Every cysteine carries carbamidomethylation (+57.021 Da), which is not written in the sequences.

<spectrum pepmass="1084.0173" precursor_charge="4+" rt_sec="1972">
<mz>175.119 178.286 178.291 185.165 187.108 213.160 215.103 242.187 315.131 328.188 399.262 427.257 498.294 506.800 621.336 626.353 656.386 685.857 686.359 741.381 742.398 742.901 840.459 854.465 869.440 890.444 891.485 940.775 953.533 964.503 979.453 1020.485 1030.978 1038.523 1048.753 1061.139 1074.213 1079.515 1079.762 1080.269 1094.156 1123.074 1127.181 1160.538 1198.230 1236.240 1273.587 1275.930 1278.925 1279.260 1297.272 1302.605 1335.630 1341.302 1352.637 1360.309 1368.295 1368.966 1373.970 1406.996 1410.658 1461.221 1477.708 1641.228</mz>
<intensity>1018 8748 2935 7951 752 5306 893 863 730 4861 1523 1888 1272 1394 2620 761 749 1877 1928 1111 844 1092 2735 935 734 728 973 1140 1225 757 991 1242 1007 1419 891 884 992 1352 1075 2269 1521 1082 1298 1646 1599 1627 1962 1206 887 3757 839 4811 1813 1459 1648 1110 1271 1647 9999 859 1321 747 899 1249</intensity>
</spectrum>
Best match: LVDVAQDLVVTEDDCGTHEGIMMTPVIEGGDVKEPLRDR and an aluminium ion in place of three protons (+23.958 Da), position not fixed by the fragments
ID confidence: toss-up
Observed mass: 4332.040 Da
Fragment ions: 175.12 y1 | 656.39 y5 | 506.80 y8++ | 621.34 y11++ | 685.86 y12++ | 742.40 y13++ | 840.46 y15++ | 979.45 y26+++ | 1641.23 y29++ | 1160.54 y31+++ | 1198.23 y32+++ | 1279.26 y34+++ | 1030.98 y37++++ | 213.16 b2 | 328.19 b3 | 427.26 b4 | 498.29 b5 | 626.35 b6 | 741.38 b7 | 854.47 b8 | 953.53 b9 | 185.17 a2 | 399.26 a4 | 1079.52 parent-H2O++++ | 1079.76 parent-NH3++++ | 187.11 int. VD-CO | 215.10 int. VD | 315.13 int. AQD | 686.36 y12++ isotope | 742.90 y13++ isotope

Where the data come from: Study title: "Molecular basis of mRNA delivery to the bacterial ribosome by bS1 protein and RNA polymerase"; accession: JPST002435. The sample was obtained from Escherichia coli. Sample details: fraction: peptide SEC fraction 5. Digestion enzyme: trypsin. The spectra come from Orbitrap Fusion Lumos, and fragmentation was by HCD.